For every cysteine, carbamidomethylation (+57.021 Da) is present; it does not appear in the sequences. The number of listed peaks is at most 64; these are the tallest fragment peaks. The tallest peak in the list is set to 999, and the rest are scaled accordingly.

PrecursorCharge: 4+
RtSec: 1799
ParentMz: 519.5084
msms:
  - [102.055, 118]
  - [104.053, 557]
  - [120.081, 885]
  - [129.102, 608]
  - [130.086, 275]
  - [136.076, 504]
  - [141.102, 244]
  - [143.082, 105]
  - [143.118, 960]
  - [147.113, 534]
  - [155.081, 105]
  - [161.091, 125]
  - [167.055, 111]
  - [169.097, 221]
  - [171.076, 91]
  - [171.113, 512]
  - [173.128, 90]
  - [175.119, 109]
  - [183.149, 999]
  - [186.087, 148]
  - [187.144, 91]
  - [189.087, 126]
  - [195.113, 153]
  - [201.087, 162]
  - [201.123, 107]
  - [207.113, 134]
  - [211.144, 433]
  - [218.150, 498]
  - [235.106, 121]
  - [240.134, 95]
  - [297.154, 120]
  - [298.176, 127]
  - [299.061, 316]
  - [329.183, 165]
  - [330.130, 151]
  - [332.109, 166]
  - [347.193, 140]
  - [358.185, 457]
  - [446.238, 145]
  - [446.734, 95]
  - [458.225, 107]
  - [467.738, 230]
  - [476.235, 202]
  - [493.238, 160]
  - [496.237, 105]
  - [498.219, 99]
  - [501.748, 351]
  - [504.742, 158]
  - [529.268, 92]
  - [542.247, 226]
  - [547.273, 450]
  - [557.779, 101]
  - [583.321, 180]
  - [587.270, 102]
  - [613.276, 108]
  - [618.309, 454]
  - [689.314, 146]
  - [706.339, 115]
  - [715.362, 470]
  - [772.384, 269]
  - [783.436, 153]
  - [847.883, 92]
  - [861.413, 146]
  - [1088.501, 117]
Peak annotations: y1 +K at 147.11 | y2 +A at 218.15 | y3 +E at 347.19 | y4 +E at 476.24 | y5 +A at 547.27 | y6 +A at 618.31 | y7 +P at 715.36 | y7^2 at 358.19 | y8 +G at 772.38 | y11 +GQM at 1088.50 | y16^2 at 847.88 | b2 +VA at 171.11 | y1-H2O at 129.10 | y1-NH3 at 130.09 | y2-NH3 at 201.12 | y3-H2O at 329.18 | y4-H2O at 458.23 | a2 at 143.12 | int. AP-CO at 141.10 | int. AA at 143.08 | int. GP at 155.08 | int. AP at 169.10 | int. PL-CO at 183.15 | int. GQ at 186.09 | int. AE at 201.09 | int. PL at 211.14 | int. PAA at 240.13 | int. GPAA at 297.15 | int. PLS at 298.18 | int. AEE at 330.13 | int. SED at 332.11 | int. PAAEE at 498.22 | int. PLSED at 542.25 | int. PLSEDF at 689.31 | imm(E) at 102.06 | imm(M) at 104.05 | imm(F) at 120.08
Candidate: VAPLSEDFKGQMGPAAEEAK
Certainty: 0.99
Modified residues: none; Theoretical neutral mass: 2074.0041 Da; Mass error: +0.2 ppm; Backbone bonds with an ion: 11 of 19; Stretches of unproven order: V1-A2, P3-L4, S5-K9, G10-M12

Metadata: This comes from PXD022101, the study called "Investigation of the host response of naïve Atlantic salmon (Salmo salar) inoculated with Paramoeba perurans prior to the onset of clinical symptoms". The sample was prepared from Salmo salar. Sample conditions: material: blood serum. Proteins were subjected to digestion with trypsin. How were the spectra acquired? On Q Exactive, using HCD.